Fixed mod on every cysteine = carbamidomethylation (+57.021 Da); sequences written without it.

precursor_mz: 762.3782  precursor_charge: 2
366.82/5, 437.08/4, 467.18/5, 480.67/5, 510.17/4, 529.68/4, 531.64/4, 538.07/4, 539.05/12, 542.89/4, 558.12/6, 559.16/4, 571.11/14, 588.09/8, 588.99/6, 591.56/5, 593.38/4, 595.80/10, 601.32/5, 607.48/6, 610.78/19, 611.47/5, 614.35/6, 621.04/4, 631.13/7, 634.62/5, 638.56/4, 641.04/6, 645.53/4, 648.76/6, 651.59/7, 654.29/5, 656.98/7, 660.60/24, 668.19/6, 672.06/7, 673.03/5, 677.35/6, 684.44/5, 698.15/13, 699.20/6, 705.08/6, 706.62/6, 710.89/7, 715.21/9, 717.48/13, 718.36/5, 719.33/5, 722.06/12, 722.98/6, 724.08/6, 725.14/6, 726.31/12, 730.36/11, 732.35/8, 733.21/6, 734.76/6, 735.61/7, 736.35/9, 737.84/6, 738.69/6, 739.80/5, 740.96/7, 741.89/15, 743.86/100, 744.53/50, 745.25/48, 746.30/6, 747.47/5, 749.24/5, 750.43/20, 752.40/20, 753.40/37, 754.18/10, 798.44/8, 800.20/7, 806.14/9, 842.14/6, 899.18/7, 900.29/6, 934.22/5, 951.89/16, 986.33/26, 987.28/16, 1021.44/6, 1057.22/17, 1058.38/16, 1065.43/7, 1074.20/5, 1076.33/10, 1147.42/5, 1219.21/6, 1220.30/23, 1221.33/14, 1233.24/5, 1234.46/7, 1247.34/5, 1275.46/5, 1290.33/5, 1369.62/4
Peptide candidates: {"GFVYASTNIEHASK": 0.99}
Molecular formula: C68H102N18O22
Theoretical neutral mass: 1522.7416 Da
Cleavages seen: 6 of 13
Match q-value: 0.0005
From protein: Thiamine pyrimidine synthase (KP509_31G009900, A0A8T2QX45)
Residues: 227-240
Species: Ceratopteris richardii
Precursor neutral mass: 1522.742 Da
Residues the ladder does not order: G1-V3, S6-T7, N8-I9, E10-A12, S13-K14
What each peak is: 753.40 = prec-H2O 2+, 986.33 = y9, 1220.30 = y11, 610.78 = y11 2+, 1057.22 = y10, 987.28 = y9 isotope, 1221.33 = y11 isotope, 571.11 = y5, 726.31 = b7, 798.44 = y7, 1065.43 = b10-NH3, 1290.33 = b12, 467.18 = b4, 510.17 = a5, 538.07 = b5

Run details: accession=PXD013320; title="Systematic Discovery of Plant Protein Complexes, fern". This one is from Ceratopteris richardii. Sample details: run type: fraction series; material: frond extract; extract: native extract, size exclusion chromatography. Enzyme: trypsin. The mass spectrometer was Orbitrap Fusion. The fragment scans are low resolution (about ±0.5 m/z).